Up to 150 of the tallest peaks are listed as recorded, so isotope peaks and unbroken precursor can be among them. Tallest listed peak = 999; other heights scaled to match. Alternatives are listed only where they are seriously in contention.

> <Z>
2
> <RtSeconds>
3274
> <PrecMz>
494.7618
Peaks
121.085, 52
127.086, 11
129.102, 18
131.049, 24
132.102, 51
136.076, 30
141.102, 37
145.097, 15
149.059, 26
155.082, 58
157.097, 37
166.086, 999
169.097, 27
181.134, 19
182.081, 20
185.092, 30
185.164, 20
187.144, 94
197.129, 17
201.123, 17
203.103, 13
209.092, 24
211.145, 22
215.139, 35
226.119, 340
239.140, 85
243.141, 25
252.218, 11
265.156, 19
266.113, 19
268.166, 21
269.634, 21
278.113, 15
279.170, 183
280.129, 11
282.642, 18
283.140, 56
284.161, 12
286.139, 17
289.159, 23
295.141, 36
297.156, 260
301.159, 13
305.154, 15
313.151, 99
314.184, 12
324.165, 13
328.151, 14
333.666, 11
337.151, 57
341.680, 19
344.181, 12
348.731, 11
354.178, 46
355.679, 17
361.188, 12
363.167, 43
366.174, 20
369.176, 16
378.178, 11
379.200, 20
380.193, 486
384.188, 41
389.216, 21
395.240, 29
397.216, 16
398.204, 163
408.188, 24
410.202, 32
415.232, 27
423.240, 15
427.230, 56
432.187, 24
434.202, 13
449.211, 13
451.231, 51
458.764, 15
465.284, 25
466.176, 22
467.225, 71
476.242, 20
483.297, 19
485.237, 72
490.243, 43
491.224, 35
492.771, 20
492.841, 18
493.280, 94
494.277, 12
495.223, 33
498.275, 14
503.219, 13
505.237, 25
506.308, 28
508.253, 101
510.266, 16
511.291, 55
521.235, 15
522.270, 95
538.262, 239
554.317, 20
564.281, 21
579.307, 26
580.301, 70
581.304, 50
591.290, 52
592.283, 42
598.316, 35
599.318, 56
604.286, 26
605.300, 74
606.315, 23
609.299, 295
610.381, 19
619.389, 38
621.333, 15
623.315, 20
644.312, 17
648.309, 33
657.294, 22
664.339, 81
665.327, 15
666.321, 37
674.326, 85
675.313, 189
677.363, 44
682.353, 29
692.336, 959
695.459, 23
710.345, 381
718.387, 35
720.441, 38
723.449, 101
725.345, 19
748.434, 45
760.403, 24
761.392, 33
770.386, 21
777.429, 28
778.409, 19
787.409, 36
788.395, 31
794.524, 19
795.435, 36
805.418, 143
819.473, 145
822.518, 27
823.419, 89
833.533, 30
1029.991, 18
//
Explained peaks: 166.086 = y1+ +F; 279.170 = y2+ +L; 579.307 = y5+ +QAT; 185.092 = b2+ +SP; 313.151 = b3+ +Q; 410.202 = b4+ +P; 538.262 = b5+ +Q; 609.299 = b6+ +A; 710.345 = b7+ +T; 295.141 = b3-H2O+; 521.235 = b5-NH3+; 591.290 = b6-H2O+; 692.336 = b7-H2O+; 805.418 = b8-H2O+; 157.097 = a2+; 510.266 = a5+; 581.304 = a6+; 682.353 = a7+; 187.144 = int(TL-CO); 197.129 = int(TL-H2O); 215.139 = int(TL); 226.119 = int(PQ); 297.156 = int(PQA); 354.178 = int(QPQ); 398.204 = int(PQAT); 451.231 = int(PQPQ); 511.291 = int(PQATL); 522.270 = int(PQPQA); 623.315 = int(PQPQAT)
Interpretation: SPQPQATLF - confident, 99%
PTMs: none; Chemical formula: C45H69N11O14; Monoisotopic mass: 987.5025 Da; Share of listed intensity explained: 52%; Bond coverage: 7 of 8; From protein: Nuclear factor of activated T-cells 5 (NFAT5, O94916); Location: 1414-1422; Protein's organism: Homo sapiens

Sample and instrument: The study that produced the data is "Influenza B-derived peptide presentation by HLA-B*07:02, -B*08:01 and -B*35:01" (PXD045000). The analysed material came from Homo sapiens. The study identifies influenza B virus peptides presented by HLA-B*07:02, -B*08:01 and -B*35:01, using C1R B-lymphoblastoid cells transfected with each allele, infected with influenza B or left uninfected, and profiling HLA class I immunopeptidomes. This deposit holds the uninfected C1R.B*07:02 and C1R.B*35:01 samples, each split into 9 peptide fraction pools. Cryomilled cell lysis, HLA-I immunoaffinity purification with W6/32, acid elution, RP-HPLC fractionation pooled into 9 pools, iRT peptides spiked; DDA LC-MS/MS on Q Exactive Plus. Sample conditions: strain: C1R.B*35:01; material: B-lymphoblastoid cells; genotype: transfected with HLA-B*35:01; treatment: uninfected; extract: HLA class I peptides immunopurified with W6/32 antibody; fraction: pool 9. The workflow contained no protease digestion step.